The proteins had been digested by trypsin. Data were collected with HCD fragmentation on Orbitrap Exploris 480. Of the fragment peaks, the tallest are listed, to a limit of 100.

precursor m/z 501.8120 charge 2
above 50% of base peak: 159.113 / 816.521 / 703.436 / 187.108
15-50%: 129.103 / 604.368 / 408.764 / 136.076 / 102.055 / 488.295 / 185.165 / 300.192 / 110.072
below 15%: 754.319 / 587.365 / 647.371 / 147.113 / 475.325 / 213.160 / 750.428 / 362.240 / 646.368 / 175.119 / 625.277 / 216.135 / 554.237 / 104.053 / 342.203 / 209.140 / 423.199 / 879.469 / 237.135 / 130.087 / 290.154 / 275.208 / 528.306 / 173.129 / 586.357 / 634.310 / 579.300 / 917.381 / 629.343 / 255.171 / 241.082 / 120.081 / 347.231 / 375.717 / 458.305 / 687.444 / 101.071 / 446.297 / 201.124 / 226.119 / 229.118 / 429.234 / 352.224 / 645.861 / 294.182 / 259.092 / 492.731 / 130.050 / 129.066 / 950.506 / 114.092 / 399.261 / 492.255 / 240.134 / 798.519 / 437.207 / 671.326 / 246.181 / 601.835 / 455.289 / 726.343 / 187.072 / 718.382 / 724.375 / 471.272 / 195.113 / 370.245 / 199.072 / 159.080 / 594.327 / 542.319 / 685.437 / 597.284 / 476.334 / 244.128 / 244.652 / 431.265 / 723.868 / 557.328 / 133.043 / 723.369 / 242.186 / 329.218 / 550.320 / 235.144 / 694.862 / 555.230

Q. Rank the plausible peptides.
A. SVIVEISKK, probability 99%

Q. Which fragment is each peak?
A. {"a_2": 159.113, "y_7": 816.521, "y_6": 703.436, "b_2": 187.108, "y_1-H2O": 129.103, "y_5": 604.368, "y_7++": 408.764, "immonium E": 102.055, "internal-VI-CO": 185.165, "b_3": 300.192, "y_1": 147.113, "y_4": 475.325, "internal-VI": 213.160, "y_3": 362.240, "internal-SK": 216.135, "internal-IVE": 342.203, "y_1-NH3": 130.087, "y_2": 275.208, "b_5": 528.306, "internal-IS-CO": 173.129, "y_5-H2O": 586.357, "internal-IS": 201.124, "internal-VE": 229.118, "internal-VEIS": 429.234, "y_6++": 352.224, "b_4": 399.261, "internal-IVEI": 455.289, "internal-ISK": 329.218}

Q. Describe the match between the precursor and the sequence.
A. A theoretical m/z of 501.8133 puts the error at -2.6 ppm.

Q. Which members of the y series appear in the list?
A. y1, y2, y3, y4, y5, y6 and y7.

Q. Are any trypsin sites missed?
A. 1, namely after K8.

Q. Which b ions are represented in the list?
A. b2, b3, b4 and b5.